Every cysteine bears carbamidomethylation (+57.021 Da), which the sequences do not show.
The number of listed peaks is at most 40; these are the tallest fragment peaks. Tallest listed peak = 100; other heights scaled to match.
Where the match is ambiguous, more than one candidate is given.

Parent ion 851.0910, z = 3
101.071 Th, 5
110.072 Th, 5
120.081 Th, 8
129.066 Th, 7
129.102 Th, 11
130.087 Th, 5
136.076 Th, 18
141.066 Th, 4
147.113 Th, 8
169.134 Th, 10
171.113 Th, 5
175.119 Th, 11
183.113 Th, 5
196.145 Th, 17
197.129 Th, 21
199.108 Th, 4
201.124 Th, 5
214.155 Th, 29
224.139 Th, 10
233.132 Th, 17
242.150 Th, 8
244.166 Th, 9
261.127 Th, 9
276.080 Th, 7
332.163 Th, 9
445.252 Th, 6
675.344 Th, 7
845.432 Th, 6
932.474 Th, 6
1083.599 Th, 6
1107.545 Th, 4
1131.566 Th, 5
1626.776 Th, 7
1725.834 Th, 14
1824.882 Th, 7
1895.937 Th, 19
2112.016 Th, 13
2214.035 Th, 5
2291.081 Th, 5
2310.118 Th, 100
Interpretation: QLPTSEAVVSAVSEAGASGITEAQAR and a sodium ion in place of a proton (+21.982 Da), position not fixed by the fragments
Est. probability: 40%
Fragment annotation: {"101.071": "a_1", "129.066": "internal-AG", "171.113": "internal-AV", "175.119": "y_1", "199.108": "internal-PT", "214.155": "a_2", "224.139": "b_2-H2O", "242.150": "b_2", "445.252": "y_4", "675.344": "y_6", "845.432": "y_8", "932.474": "y_9", "1131.566": "y_12", "1626.776": "y_17", "1725.834": "y_18", "1824.882": "y_19", "1895.937": "y_20", "2112.016": "y_22", "2310.118": "y_24"}

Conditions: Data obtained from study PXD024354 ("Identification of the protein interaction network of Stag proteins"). Organism of origin: Homo sapiens. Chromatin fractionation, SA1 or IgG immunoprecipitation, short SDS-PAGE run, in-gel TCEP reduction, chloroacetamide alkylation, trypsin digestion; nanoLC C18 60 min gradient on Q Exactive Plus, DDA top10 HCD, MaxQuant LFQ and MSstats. Experimental condition: strain: HCT116 RAD21-mAID-mClover OsTIR1; material: chromatin-bound protein immunoprecipitate. Protein cleavage by trypsin. Note that fragments of known charge are reported as if singly charged.